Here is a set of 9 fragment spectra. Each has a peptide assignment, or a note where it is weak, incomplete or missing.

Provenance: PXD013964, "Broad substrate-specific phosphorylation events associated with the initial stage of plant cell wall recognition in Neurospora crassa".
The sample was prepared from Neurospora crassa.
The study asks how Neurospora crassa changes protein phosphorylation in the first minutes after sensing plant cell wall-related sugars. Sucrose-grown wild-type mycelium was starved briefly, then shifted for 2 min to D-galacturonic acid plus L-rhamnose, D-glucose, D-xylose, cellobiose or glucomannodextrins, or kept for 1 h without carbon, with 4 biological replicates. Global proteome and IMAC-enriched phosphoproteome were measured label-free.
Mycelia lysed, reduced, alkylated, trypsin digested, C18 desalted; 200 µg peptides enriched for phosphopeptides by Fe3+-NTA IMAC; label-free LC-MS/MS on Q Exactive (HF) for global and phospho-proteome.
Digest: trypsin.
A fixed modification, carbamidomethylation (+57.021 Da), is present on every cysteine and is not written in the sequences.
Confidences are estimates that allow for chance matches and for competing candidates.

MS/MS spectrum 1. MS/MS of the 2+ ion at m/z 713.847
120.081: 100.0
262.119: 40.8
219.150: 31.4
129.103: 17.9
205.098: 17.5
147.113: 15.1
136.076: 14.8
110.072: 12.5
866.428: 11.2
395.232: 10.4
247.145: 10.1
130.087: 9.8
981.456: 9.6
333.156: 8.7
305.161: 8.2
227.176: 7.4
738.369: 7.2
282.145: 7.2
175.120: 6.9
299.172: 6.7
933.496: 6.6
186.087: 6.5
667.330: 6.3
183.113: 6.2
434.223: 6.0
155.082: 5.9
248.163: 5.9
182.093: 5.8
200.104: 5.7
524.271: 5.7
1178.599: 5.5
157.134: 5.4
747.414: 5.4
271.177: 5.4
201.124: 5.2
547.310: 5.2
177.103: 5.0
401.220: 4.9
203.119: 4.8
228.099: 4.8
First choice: FGGALDGAAE(me)EFTK (0.85); FGGALDGAAEE(me)FTK (0.05)
Too few site-determining ions to place the modification firmly.
Fragment matches (top candidate):
120.081: F immonium
129.103: y1-H2O
130.087: y1-NH3
147.113: y1
177.103: a2
186.087: GGA internal
200.104: GAA internal
205.098: b2
248.163: y2
262.119: b3
299.172: GGAL internal
305.161: a4
333.156: b4
395.232: y3
524.271: y4
667.330: y5
738.369: y6
866.428: y8
981.456: y9

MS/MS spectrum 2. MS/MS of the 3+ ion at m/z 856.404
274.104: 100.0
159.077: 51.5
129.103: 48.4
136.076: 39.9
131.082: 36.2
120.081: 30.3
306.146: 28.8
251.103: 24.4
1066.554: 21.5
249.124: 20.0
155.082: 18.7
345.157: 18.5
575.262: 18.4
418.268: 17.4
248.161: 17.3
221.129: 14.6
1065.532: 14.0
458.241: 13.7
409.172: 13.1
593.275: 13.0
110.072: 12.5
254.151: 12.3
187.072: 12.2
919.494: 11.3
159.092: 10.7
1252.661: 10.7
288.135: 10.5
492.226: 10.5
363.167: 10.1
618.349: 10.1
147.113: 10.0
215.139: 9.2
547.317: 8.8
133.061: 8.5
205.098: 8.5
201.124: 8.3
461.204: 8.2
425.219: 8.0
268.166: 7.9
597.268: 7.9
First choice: SADYPGITEDAGHSVFGMLAEGLTK at M+1 (0.90)
Fragment matches:
110.072: H immonium
120.081: F immonium
129.103: y1-H2O
131.082: a2
136.076: Y immonium
147.113: y1
155.082: PG internal
159.077: b2
187.072: AD internal
201.124: y4-NH3++
205.098: FG internal
215.139: IT internal
248.161: y2
268.166: PGI internal
274.104: b3
418.268: y4
618.349: y6
919.494: y9
1065.532: y21++
1066.554: y10
1252.661: y12

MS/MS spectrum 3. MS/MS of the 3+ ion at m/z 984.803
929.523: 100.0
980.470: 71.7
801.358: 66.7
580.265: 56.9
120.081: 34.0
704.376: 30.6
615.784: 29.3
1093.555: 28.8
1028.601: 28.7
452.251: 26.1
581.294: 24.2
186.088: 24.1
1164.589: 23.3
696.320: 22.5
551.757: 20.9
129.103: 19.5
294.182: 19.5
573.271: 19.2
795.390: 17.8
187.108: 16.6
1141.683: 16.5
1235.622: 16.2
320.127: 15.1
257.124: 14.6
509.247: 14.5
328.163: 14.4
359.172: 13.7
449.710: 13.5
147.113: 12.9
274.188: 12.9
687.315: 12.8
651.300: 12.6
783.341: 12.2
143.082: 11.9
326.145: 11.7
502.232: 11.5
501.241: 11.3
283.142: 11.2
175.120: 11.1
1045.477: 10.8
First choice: MPTTAAGGNPFGGAAAGQSAAALGQVDESAFK at M+2 (0.75); MPTTAAGGNPFGGAAAGQ(deam)SAAALGQVDESAFK at M+1 (0.15)
Deamidation and a 13C precursor both add about 1 Da.
Fragment matches (top candidate):
120.081: F immonium
129.103: y1-H2O
143.082: AA internal
147.113: y1
186.088: GQ internal
257.124: AGQ internal
294.182: y2
326.145: GGNP internal
328.163: AAGQ internal
359.172: NPF internal
452.251: y4
502.232: b5
573.271: b6
581.294: y5
687.315: b8
696.320: y6
783.341: b9-H2O
795.390: y7
801.358: b9
980.470: y9
1045.477: b11
1093.555: y10
1164.589: y11
1235.622: y12

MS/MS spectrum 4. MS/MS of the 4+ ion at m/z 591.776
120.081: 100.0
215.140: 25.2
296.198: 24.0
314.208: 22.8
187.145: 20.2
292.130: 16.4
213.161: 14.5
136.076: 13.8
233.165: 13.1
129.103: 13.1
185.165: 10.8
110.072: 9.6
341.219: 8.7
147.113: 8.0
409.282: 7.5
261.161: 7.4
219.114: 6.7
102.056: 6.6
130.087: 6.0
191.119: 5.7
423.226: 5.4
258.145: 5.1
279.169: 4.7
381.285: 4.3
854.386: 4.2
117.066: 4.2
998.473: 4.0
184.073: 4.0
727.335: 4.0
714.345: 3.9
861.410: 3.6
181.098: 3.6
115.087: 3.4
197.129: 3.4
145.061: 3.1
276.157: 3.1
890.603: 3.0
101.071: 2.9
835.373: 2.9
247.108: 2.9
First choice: SGFLFAASEFGNHHFYQFEK at M+1 (0.99)
Fragment matches:
101.071: Q immonium
102.056: E immonium
110.072: H immonium
117.066: a2
120.081: F immonium
129.103: y1-H2O
130.087: y1-NH3
136.076: Y immonium
145.061: b2
147.113: y1
191.119: FA-CO internal
219.114: FA internal
233.165: FL-CO internal
258.145: y2-H2O
261.161: FL internal
276.157: y2
292.130: b3
423.226: y3
714.345: y5
727.335: y11++
835.373: y13++
861.410: y6
998.473: y7

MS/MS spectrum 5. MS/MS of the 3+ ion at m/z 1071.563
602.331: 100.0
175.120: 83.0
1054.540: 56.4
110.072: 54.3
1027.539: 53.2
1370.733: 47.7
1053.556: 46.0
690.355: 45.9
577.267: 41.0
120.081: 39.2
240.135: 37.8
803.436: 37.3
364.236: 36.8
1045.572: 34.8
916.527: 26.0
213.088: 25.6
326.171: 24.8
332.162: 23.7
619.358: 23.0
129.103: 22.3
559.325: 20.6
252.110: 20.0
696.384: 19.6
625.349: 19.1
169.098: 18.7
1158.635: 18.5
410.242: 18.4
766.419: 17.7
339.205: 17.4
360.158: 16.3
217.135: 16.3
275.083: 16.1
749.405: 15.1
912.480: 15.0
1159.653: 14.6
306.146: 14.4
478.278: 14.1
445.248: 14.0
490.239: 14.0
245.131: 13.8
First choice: ILHNFASFKPAAVAVCNPDIELLISNSNR at M+2 (0.80); ILHNFASFKPAAVAVCN(deam)PDIELLISNSNR at M+1 (0.10)
Deamidation and a 13C precursor both add about 1 Da.
Fragment matches (top candidate):
110.072: H immonium
120.081: F immonium
169.098: PA internal
175.120: y1
213.088: PD internal
240.135: PAA internal
252.110: HN internal
275.083: CN internal
306.146: FAS internal
326.171: PDI internal
339.205: PAAV internal
364.236: b3
410.242: PAAVA internal
478.278: b4
490.239: y4
577.267: y5
625.349: b5
690.355: y6
696.384: b6
803.436: y7
912.480: b8-H2O
916.527: y8
1045.572: y9
1158.635: y10
1370.733: y12

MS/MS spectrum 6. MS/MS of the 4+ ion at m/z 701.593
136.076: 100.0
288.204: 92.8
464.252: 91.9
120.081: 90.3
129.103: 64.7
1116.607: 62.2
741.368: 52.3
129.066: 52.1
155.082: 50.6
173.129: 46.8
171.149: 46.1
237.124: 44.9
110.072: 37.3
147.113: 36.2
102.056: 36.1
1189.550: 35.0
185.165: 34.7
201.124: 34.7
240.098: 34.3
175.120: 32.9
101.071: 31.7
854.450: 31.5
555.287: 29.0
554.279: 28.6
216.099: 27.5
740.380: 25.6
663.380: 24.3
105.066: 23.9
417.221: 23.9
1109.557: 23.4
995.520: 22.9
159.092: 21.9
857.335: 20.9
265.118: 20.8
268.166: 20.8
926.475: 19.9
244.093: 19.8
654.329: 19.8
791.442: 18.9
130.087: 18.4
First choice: EQYTTHDYENLSIVNGFQAKPGYK at M+1 (0.85)
Fragment matches:
101.071: Q immonium
102.056: a1
110.072: H immonium
120.081: F immonium
129.103: y1-H2O
130.087: y1-NH3
136.076: Y immonium
147.113: y1
240.098: b2-H2O
464.252: y4
555.287: y10++
663.380: y6
791.442: y7
857.335: b7-H2O
995.520: y9
1109.557: y10

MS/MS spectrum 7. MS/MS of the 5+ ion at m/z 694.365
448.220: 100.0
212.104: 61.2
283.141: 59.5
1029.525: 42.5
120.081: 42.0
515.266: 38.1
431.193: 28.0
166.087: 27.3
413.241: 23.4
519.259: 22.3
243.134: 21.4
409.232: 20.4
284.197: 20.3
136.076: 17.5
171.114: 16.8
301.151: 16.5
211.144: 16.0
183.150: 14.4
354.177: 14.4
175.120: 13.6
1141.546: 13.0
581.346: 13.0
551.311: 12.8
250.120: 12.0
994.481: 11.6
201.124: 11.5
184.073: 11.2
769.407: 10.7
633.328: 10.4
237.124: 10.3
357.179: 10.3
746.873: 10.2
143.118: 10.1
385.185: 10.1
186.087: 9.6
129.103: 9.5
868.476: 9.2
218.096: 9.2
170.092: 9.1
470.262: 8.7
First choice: EATTNATAIAHALEASPLVISVNYPGLESHPHR at M+1 (0.55)
Fragment matches:
136.076: Y immonium
175.120: y1
409.232: y3
515.266: y9++
633.328: y5
746.873: y13++
1029.525: y9

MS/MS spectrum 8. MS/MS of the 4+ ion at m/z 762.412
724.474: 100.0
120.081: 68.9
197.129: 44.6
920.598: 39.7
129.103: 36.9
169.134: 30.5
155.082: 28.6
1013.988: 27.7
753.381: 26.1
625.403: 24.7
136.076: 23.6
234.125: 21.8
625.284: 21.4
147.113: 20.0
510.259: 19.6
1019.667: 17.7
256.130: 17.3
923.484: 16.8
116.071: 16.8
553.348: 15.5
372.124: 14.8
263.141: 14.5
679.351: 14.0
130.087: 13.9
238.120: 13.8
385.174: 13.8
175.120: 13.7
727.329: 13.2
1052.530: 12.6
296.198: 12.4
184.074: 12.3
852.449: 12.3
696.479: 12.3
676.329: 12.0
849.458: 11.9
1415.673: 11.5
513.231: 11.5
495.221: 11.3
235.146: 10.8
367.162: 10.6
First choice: KLAIAAGVPVVPGTEGAVDTFEAVKDFTDK at M+1 (0.90)
Fragment matches:
120.081: F immonium
129.103: y1-H2O
130.087: y1-NH3
147.113: y1
155.082: PG internal
169.134: VP-CO internal
197.129: VP internal
238.120: PGT-H2O internal
256.130: PGT internal
296.198: b3-NH3
385.174: PGTE internal
510.259: y4
513.231: PGTEGA internal
625.284: y5
625.403: b7
676.329: y19+++
696.479: a8
724.474: b8
753.381: y6
852.449: y7
920.598: b10
923.484: y8
1013.988: y19++
1019.667: b11
1052.530: y9
1415.673: y12

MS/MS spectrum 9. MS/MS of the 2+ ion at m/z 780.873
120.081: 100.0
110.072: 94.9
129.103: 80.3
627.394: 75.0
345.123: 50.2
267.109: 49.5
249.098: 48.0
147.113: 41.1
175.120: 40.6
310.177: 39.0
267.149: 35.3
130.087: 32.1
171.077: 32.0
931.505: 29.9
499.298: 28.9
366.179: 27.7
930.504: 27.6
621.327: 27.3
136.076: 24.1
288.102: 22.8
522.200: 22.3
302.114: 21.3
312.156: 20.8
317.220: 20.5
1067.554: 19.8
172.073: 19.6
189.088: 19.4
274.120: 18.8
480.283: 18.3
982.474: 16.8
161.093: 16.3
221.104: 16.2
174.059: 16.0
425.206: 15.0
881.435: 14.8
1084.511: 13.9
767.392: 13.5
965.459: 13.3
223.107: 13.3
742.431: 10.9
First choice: unassigned